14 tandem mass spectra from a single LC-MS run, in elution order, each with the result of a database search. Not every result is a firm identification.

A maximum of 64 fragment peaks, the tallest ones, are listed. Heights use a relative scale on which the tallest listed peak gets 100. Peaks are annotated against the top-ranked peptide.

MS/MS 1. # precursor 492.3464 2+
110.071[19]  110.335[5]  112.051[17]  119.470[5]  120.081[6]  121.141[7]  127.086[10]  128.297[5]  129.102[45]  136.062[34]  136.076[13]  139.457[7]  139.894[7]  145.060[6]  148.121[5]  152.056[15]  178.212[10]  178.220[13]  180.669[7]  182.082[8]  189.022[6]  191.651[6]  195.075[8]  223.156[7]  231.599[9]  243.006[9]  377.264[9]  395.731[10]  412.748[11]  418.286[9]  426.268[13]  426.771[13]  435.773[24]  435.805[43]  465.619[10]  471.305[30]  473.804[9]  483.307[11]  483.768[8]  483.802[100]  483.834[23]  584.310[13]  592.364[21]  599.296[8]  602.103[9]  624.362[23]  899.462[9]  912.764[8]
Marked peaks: no assignments
Possible peptides: unknown
Neutral mass: 982.678 Da

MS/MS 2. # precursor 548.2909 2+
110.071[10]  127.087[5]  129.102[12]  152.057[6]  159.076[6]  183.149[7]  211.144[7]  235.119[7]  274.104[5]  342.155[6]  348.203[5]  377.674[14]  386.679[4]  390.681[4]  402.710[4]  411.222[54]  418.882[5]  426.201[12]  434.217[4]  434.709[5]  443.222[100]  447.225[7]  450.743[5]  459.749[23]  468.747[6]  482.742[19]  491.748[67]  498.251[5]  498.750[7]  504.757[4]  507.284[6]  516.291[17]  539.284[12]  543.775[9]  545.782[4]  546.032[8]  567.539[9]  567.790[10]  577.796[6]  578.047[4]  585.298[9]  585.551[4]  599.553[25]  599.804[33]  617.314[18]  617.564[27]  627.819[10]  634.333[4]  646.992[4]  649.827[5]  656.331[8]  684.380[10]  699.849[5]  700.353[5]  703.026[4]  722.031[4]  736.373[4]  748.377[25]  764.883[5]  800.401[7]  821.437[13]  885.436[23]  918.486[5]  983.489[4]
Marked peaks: 634.33 = y5, 748.38 = y6 +N, 885.44 = y7 +H, 443.22 = y7²⁺, 491.75 = y8²⁺ +P, 211.14 = b2 +LP, 348.20 = b3 +H, 447.23 = b7²⁺, 482.74 = b8²⁺ +A, 684.38 = y6-CH4SO, 821.44 = y7-CH4SO, 411.22 = y7-CH4SO²⁺, 434.71 = y7-NH3²⁺, 918.49 = y8-CH4SO, 459.75 = y8-CH4SO²⁺, 183.15 = a2, 516.29 = precursor-CH4SO²⁺, 539.28 = precursor-H2O²⁺, 235.12 = int(PH), 110.07 = imm(H)
Possible peptides: {"LPHNRM[Oxidation]QAL": "good"}
Modified residues: oxidation on M6
Calculated monoisotopic mass: 1094.5655 Da
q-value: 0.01
Taxon: Homo sapiens
Neutral mass: 1094.567 Da

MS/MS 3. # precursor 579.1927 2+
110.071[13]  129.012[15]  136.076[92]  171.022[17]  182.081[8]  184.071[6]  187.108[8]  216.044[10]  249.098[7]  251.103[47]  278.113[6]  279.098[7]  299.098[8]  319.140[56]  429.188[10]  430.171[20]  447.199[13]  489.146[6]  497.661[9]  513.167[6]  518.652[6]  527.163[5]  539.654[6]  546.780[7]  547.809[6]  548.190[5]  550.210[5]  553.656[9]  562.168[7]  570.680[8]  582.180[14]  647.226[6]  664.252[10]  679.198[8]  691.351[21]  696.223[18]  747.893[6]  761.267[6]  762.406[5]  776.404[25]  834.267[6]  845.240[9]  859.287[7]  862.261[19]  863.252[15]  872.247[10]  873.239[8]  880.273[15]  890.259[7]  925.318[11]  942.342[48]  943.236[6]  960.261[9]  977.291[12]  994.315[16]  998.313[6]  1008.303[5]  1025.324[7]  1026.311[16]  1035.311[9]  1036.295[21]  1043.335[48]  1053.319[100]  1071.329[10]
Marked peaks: no assignments
Possible peptides: unknown
Neutral mass: 1156.371 Da

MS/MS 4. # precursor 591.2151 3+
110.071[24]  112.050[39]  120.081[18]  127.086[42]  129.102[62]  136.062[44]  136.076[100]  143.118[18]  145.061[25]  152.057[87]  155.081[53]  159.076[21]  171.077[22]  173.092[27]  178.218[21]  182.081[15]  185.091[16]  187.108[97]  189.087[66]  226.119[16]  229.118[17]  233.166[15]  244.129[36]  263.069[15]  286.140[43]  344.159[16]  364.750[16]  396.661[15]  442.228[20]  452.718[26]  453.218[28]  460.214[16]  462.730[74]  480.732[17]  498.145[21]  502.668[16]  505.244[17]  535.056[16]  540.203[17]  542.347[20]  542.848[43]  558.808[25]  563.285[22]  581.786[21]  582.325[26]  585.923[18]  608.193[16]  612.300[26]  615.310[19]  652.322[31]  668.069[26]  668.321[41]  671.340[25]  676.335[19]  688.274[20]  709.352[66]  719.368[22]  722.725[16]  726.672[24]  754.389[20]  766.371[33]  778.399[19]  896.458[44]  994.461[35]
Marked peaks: no assignments
Possible peptides: no confident match
Neutral mass: 1770.623 Da

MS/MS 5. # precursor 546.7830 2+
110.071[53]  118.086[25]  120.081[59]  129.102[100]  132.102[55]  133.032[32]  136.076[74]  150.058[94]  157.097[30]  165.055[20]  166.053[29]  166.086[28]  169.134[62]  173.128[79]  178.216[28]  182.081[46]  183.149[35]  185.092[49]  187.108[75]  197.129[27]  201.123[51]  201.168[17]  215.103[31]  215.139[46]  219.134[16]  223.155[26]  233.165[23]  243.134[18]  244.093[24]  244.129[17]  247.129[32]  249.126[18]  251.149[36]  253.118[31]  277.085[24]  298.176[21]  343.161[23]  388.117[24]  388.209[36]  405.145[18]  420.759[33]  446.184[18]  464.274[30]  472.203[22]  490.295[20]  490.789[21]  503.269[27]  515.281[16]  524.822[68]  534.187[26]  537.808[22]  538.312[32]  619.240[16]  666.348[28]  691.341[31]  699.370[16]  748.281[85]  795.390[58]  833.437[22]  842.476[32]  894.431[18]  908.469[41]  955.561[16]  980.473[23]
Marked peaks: 132.10 = y1 +L, 666.35 = y5, 795.39 = y6 +E, 908.47 = y7 +I, 503.27 = y8²⁺ +P, 185.09 = b2 +SP, 298.18 = b3 +I, 157.10 = a2, 136.08 = imm(Y)
Possible peptides: {"SPIEYQDKL": "good"}
Modified residues: none
Calculated monoisotopic mass: 1091.5499 Da
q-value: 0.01
Taxon: Homo sapiens
Neutral mass: 1091.551 Da

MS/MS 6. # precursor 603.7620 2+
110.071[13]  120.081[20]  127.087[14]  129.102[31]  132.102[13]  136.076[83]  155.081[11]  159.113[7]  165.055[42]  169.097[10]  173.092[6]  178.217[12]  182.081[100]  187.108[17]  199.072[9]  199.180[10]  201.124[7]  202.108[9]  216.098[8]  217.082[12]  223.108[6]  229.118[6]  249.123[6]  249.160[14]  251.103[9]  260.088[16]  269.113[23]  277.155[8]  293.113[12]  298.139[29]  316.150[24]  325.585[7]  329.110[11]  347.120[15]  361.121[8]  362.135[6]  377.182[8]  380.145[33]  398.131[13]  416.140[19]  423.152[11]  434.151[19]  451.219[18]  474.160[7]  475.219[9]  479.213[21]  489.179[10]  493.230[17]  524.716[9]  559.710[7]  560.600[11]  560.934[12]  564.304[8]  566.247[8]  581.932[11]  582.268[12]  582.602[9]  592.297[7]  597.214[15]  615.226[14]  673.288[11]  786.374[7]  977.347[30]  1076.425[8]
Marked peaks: 182.08 = y1 +Y, 269.11 = y2 +S, 615.23 = y6, 187.11 = b2 +VS, 316.15 = b3 +E, 479.21 = b4 +Y, 592.30 = b5 +I, 251.10 = y2-H2O, 423.15 = y4-H2O, 597.21 = y6-H2O, 169.10 = b2-H2O, 298.14 = b3-H2O, 159.11 = a2, 451.22 = a4, 564.30 = a5, 260.09 = int(SDG), 347.12 = int(SSDG), 362.14 = int(SEY-H2O), 380.15 = int(SEY), 493.23 = int(SEYI), 136.08 = imm(Y)
Possible peptides: {"VSEYISSDGSY": "firm"}
Modified residues: none
Calculated monoisotopic mass: 1205.5088 Da
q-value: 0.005
Taxon: Homo sapiens
Neutral mass: 1205.509 Da

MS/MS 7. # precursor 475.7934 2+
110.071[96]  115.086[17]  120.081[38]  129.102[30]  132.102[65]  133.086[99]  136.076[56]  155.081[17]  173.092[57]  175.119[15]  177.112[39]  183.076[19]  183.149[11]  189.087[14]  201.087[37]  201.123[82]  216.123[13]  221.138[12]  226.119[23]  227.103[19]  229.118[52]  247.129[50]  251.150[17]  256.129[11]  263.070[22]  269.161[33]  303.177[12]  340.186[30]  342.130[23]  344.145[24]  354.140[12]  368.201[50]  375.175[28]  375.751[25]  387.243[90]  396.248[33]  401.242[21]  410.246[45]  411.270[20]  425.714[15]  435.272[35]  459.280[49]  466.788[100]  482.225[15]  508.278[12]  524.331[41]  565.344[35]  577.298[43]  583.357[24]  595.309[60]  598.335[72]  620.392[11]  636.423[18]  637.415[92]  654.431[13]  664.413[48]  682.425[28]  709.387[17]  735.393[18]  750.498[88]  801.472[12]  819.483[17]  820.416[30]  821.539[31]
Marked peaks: 132.10 = y1 +L, 269.16 = y2 +H, 524.33 = y4 +RV, 637.42 = y5 +L, 750.50 = y6 +L, 375.75 = y6²⁺, 821.54 = y7 +A, 411.27 = y7²⁺, 201.09 = b2 +EA, 583.36 = b5 +LLR, 682.43 = b6 +V, 819.48 = b7 +H, 410.25 = b7²⁺, 251.15 = y2-H2O, 620.39 = y5-NH3, 183.08 = b2-H2O, 565.34 = b5-H2O, 664.41 = b6-H2O, 801.47 = b7-H2O, 401.24 = b7-H2O²⁺, 173.09 = a2, 654.43 = a6, 466.79 = precursor-H2O²⁺, 110.07 = imm(H)
Possible peptides: {"EALLRVHL": "fair", "EALLRHVL": "speculative"}
The peaks leave doubt about the order of one residue pair.
Neutral mass: 949.572 Da

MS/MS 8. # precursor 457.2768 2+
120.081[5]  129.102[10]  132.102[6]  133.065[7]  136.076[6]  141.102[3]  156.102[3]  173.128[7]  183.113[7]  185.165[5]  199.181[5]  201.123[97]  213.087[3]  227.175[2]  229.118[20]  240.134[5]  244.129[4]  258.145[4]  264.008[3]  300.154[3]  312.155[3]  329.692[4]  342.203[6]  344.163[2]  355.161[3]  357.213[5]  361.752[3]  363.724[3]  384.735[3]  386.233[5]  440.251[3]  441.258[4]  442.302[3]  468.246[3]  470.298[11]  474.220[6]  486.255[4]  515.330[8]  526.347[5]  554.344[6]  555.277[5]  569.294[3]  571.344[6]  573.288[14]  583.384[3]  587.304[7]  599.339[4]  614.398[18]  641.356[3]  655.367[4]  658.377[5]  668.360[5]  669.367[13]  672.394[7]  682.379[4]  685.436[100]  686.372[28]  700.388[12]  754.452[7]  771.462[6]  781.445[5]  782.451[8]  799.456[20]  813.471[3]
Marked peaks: 132.10 = y1 +L, 515.33 = y4 +RNI, 614.40 = y5 +V, 685.44 = y6 +A, 229.12 = b2 +DI, 300.15 = b3 +A, 669.37 = b6 +VRN, 782.45 = b7 +I, 227.18 = y2-H2O, 342.20 = y3-NH3, 201.12 = a2, 754.45 = a7, 441.26 = int(AVRN)
Possible peptides: {"DIAVRNIL": "good"}
Modified residues: none
Calculated monoisotopic mass: 912.5393 Da
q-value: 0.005
Taxon: Homo sapiens
Neutral mass: 912.539 Da

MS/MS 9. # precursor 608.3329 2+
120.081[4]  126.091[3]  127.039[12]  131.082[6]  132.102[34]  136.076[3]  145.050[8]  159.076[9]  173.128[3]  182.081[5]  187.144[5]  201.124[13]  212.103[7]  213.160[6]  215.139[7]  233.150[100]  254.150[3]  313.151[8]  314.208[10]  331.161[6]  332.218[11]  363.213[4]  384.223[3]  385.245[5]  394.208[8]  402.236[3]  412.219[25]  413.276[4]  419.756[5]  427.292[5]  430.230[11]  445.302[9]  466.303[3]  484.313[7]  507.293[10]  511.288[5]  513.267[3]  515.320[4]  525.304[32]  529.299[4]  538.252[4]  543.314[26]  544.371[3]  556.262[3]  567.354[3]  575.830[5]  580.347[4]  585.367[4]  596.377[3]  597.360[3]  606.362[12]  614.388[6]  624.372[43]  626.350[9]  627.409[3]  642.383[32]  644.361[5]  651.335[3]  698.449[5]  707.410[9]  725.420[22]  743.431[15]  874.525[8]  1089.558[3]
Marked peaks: no assignments
Possible peptides: unidentified
Neutral mass: 1214.651 Da

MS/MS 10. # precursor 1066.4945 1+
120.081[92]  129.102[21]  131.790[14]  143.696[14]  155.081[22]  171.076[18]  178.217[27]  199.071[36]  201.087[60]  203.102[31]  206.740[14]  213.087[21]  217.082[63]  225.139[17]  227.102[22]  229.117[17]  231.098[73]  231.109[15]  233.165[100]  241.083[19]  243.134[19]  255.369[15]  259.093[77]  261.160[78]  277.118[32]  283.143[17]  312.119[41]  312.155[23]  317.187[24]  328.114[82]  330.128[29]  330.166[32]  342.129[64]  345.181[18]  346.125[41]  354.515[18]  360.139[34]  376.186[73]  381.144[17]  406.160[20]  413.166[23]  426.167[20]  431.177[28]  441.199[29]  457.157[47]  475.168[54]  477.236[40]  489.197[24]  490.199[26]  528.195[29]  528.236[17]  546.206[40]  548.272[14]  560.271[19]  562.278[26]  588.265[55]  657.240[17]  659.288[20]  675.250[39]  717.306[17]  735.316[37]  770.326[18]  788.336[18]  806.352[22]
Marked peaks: 261.16 = b2 +FL, 376.19 = b3 +D, 477.24 = b4 +T, 735.32 = b6 +EE, 806.35 = b7 +A, 243.13 = y2-H2O, 588.27 = b5-H2O, 717.31 = b6-H2O, 788.34 = b7-H2O, 233.17 = a2, 312.12 = int(EEA-H2O), 312.16 = int(LDT-H2O), 328.11 = int(DTE-H2O), 330.13 = int(EEA), 330.17 = int(LDT), 342.13 = int(TEE-H2O), 346.13 = int(DTE), 360.14 = int(TEE), 431.18 = int(TEEA), 475.17 = int(DTEE), 120.08 = imm(F)
Possible peptides: {"FLDTEEAEL": "good"}
Modified residues: none
Calculated monoisotopic mass: 1065.4866 Da
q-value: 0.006
Taxon: Homo sapiens
Neutral mass: 1065.487 Da

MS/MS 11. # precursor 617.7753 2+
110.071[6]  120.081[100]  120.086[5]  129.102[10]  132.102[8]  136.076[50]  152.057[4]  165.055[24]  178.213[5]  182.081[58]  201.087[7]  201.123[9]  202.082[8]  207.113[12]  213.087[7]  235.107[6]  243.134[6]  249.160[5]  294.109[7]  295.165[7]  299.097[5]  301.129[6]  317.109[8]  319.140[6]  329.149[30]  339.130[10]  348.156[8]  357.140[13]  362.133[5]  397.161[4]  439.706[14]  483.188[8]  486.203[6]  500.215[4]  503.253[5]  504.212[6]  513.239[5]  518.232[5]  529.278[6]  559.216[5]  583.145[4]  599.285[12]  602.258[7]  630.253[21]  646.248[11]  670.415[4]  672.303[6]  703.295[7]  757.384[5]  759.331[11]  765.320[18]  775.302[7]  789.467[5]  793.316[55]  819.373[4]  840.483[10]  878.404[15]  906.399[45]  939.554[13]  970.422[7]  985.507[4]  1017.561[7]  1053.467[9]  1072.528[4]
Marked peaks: 182.08 = y1 +Y, 329.15 = y2 +F, 235.11 = b2 +FS, 630.25 = b5 +EEH, 793.32 = b6 +Y, 397.16 = b6²⁺, 906.40 = b7 +I, 1053.47 = b8 +F, 775.30 = b6-H2O, 518.23 = b8-H2O²⁺, 207.11 = a2, 602.26 = a5, 765.32 = a6, 878.40 = a7, 301.13 = int(HY), 559.22 = int(EEHY), 110.07 = imm(H), 120.08 = imm(F), 136.08 = imm(Y)
Possible peptides: {"FSEEHYIFY": "good"}
Modified residues: none
Calculated monoisotopic mass: 1233.5342 Da
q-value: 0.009
Taxon: Homo sapiens
Neutral mass: 1233.536 Da

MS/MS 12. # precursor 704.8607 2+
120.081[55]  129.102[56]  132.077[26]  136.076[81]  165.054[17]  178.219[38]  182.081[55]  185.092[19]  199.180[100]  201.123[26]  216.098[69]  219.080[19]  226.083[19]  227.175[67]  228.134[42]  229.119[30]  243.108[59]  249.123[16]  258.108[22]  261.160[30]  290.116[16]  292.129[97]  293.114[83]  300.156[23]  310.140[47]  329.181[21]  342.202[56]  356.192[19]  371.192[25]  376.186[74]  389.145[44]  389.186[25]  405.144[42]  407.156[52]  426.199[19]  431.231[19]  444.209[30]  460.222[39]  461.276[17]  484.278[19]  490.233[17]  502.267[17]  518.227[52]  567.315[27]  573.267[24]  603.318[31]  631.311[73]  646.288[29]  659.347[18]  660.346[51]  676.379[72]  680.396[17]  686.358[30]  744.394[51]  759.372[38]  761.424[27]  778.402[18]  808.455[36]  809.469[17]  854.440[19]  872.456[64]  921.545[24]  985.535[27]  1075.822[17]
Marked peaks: 182.08 = y1 +Y, 310.14 = y2 +Q, 778.40 = y6, 227.18 = b2 +LL, 342.20 = b3 +D, 484.28 = b5 +AA, 631.31 = b6 +M[Oxidation], 744.39 = b7 +L, 872.46 = b8 +Q, 985.54 = b9 +I, 292.13 = y2-H2O, 293.11 = y2-NH3, 407.16 = y3-NH3, 567.32 = b6-CH4SO, 680.40 = b7-CH4SO, 808.46 = b8-CH4SO, 854.44 = b8-H2O, 921.55 = b9-CH4SO, 199.18 = a2, 603.32 = a6, 258.11 = int(DAA), 290.12 = int(AAM[Oxidation]), 300.16 = int(LDA), 356.19 = int(QIN), 371.19 = int(LDAA), 389.19 = int(M[Oxidation]LQ), 405.14 = int(DAAM[Oxidation]), 460.22 = int(AM[Oxidation]LQ), 502.27 = int(M[Oxidation]LQI), 136.08 = imm(Y)
Possible peptides: {"LLDAAM[Oxidation]LQINQY": "firm"}
Modified residues: oxidation on M6
Calculated monoisotopic mass: 1407.7068 Da
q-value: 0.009
Taxon: Homo sapiens
Neutral mass: 1407.707 Da

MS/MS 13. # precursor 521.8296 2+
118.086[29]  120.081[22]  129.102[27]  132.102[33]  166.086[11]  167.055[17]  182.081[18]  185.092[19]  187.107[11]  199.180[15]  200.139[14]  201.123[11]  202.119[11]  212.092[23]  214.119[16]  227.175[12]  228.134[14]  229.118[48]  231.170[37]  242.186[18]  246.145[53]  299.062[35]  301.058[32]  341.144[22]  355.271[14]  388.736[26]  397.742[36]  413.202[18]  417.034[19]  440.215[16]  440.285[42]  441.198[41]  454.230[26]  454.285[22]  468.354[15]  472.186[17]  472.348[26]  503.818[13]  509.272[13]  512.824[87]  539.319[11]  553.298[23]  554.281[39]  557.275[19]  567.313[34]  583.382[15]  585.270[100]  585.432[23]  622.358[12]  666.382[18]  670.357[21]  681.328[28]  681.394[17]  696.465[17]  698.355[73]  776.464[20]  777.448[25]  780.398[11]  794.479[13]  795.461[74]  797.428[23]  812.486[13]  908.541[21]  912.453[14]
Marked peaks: 118.09 = y1 +V, 231.17 = y2 +L, 472.35 = y4 +KL, 585.43 = y5 +L, 812.49 = b7, 440.22 = b4-H2O, 441.20 = b4-NH3, 553.30 = b5-H2O, 554.28 = b5-NH3, 681.39 = b6-H2O, 794.48 = b7-H2O, 795.46 = b7-NH3, 397.74 = b7-H2O²⁺, 908.54 = b8-NH3, 454.29 = b8-H2O²⁺, 202.12 = a2, 512.82 = precursor-H2O²⁺, 355.27 = int(LLK), 468.35 = int(LLKL)
Possible peptides: {"QTDLLKLLV": "good"}
Modified residues: none
Calculated monoisotopic mass: 1041.6434 Da
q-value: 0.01
Taxon: Homo sapiens
Neutral mass: 1041.645 Da

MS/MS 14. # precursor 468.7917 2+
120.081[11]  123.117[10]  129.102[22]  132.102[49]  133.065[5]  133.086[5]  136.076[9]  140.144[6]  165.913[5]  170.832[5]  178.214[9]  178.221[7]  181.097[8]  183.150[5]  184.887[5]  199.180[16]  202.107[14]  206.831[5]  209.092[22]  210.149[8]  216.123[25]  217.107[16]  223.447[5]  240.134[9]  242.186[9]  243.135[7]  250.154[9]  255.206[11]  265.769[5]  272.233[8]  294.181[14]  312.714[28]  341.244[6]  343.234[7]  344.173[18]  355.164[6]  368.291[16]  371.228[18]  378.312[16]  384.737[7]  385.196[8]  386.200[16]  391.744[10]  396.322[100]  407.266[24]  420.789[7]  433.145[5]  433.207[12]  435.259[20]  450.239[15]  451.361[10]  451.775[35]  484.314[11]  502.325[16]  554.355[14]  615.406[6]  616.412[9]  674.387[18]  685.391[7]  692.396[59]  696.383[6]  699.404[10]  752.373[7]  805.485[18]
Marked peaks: 132.10 = y1 +L, 502.33 = y4 +KEI, 615.41 = y5 +I, 209.09 = b2 +[Gln->pyro-Glu]-QP, 435.26 = b4 +II, 692.40 = b6 +KE, 805.49 = b7 +I, 484.31 = y4-H2O, 674.39 = b6-H2O, 181.10 = a2, 294.18 = a3, 407.27 = a4, 371.23 = int(IKE)
Possible peptides: {"[Gln->pyro-Glu]-QPIIKEIL": "good"}
Modified residues: cyclisation to pyroglutamate on the N-terminus
Calculated monoisotopic mass: 935.5692 Da
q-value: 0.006
Taxon: Homo sapiens
Neutral mass: 935.569 Da

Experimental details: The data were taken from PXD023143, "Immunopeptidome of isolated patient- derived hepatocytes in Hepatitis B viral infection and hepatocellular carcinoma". Source organism: Homo sapiens. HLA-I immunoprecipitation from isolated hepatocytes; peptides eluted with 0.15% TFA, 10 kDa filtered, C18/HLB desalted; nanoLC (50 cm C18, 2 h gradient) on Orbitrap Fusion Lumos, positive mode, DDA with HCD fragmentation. Was there a digestion step? No, the peptides were measured without protease treatment. The instrument was Orbitrap Fusion Lumos, and the fragmentation method was HCD.